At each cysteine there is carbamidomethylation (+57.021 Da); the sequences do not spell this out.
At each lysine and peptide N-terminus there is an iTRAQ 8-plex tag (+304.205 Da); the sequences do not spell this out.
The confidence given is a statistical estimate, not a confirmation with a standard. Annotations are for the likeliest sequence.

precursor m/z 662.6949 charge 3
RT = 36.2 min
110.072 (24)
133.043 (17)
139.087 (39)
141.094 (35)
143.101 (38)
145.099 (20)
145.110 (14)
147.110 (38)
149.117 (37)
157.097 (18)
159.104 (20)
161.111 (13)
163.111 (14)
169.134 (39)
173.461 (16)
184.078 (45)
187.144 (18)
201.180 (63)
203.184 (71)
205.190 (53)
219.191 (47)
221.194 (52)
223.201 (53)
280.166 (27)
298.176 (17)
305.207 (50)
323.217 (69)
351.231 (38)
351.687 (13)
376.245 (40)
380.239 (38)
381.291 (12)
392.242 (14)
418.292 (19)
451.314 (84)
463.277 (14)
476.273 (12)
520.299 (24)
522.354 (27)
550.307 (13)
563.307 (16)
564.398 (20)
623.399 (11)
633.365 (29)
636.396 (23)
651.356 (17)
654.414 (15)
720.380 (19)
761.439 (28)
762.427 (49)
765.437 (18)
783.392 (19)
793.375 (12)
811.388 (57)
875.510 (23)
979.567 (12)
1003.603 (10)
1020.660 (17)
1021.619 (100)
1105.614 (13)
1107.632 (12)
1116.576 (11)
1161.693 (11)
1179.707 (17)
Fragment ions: y1 +K (451.314), y2 +A (522.354), y3 +N (636.396), y4 +E (765.437), y6 +TL (979.567), b1 +A (376.245), b2 +S (463.277), b3 +S (550.307), b4 +T (651.356), b5 +C (811.388), b5-H2O (793.375), a5 (783.392), immonium C(cam) (133.043)
Candidate peptides:
#1 ASSTCPVTLENAK (prob. 0.99)
Modified residues: only the fixed ones
Theoretical neutral mass: 1985.0713 Da
Explained intensity: 19%
Bonds covered: 10 of 12
Measured neutral mass: 1985.063 Da
Residues whose order the peaks leave open: P6-V7, T8-L9

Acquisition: Organism(s): Sus scrofa domesticus. Experimental condition: run type: fraction series; strain: Duroc x Landrace x Large White crossbred; material: longissimus dorsi skeletal muscle; multiplexed diets: control (1.31% lysine), lysine deficiency (0.83% lysine), lysine rescue, pooled reference; fraction: 12. Proteins were subjected to digestion with trypsin. Which instrument and fragmentation? Orbitrap Fusion and HCD.